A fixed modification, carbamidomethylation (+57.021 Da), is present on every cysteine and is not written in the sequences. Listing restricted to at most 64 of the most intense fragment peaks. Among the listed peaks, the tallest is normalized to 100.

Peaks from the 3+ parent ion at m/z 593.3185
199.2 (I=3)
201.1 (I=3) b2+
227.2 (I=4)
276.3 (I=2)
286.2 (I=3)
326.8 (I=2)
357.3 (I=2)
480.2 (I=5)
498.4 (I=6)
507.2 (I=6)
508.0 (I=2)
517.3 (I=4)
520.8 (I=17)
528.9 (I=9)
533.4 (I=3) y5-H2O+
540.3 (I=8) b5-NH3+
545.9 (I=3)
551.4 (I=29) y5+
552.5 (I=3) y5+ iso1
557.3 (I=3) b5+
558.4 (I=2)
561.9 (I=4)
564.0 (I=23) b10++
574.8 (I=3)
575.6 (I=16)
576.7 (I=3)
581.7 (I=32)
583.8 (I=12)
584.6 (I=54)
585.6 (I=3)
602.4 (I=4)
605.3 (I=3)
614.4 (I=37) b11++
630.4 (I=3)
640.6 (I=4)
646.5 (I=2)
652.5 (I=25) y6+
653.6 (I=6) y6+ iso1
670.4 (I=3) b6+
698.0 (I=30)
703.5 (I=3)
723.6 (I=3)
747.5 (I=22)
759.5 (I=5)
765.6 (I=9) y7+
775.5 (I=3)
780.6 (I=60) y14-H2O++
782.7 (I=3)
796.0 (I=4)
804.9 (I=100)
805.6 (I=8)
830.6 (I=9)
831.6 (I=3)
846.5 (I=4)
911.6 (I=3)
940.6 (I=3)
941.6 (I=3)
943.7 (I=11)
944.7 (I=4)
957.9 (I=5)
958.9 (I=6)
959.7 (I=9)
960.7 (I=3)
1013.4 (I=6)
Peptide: SLNNQIETLLTPEGSR(+6), high, 85%
Molecular formula: C68[13C]6H126N22O28
Intensity explained: 31%
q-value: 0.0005
Protein's organism: Mus musculus
Precursor neutral mass: 1776.934 Da
Order not shown by the fragments: S1-L2, N3-Q5, E7-L9, P12-R16

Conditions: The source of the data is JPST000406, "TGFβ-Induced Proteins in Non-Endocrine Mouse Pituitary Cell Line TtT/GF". The biological source of the sample is Mus musculus. Conditions of this sample: strain: TtT/GF; material: cultured cells; silac mix: vehicle (light) and TGFβ (heavy); fraction: fraction 4. Peptides were generated by digestion with trypsin. These spectra were measured on LTQ Orbitrap. The fragment scans are low resolution (about ±0.5 m/z).